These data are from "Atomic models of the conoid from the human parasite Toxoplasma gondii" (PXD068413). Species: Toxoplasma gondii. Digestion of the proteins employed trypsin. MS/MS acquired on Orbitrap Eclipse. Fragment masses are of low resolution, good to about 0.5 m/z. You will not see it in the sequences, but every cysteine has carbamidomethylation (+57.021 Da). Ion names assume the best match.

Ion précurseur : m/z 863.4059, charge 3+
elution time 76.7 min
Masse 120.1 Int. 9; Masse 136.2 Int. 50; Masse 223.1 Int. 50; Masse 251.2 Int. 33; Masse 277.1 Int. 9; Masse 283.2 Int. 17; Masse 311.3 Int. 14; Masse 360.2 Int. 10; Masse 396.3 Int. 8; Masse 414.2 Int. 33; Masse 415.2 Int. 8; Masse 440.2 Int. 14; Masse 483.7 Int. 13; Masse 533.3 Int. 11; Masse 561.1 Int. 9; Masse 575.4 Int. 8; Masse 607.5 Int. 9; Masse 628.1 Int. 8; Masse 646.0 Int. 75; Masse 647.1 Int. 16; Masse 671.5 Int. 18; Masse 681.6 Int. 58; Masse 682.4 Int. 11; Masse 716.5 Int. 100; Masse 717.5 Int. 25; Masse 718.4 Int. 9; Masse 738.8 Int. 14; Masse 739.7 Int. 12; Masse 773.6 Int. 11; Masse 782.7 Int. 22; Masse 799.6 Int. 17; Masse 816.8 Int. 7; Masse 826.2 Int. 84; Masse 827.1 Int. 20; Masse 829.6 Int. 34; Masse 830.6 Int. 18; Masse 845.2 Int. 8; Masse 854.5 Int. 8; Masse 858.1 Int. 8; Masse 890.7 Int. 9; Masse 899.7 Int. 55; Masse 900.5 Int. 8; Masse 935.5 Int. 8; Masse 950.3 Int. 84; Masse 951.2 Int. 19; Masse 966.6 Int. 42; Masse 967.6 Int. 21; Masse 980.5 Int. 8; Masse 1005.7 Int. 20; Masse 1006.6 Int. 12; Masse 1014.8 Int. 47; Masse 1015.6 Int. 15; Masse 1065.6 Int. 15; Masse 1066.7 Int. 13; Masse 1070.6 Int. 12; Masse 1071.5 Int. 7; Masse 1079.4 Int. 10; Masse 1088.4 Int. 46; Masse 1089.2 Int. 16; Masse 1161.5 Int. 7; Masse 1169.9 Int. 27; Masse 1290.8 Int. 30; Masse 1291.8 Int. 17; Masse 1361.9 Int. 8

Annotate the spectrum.
* 716.5 = y7+
* 829.6 = y8+ +L
* 966.6 = y9+ +H
* 1065.6 = y10+ +V
* 1290.8 = y12+ +PQ
* 646.0 = y12++
* 1361.9 = y13+ +A
* 681.6 = y13++
* 738.8 = y14++ +D
* 782.7 = y15++ +S
* 826.2 = y16++ +S
* 899.7 = y17++ +F
* 950.3 = y18++ +T
* 1014.8 = y19++ +E
* 1088.4 = y20++ +F
* 1169.9 = y21++ +Y
* 251.2 = b2+ +SY
* 414.2 = b3+ +Y
* 890.7 = y17-H2O++
* 1005.7 = y19-H2O++
* 396.3 = b3-H2O+
* 223.1 = a2+
* 533.3 = a4+ or y10++
* 120.1 = Imm-F
* 136.2 = Imm-Y
* 415.2 = b3+ M+1
* 717.5 = y7+ M+1
* 830.6 = y8+ M+1
* 967.6 = y9+ M+1
* 1066.7 = y10+ M+1
* 1291.8 = y12+ M+1

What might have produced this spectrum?
SYYFETFSSDAPQVHLPQASASR (99%)

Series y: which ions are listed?
y7, y8, y9, y10, y12, y13, y14, y15, y16, y17, y18, y19, y20 and y21.

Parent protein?
Uncharacterized protein (TGME49_232780, S8F2L4), residues 150 to 172.

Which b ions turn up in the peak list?
b2 and b3.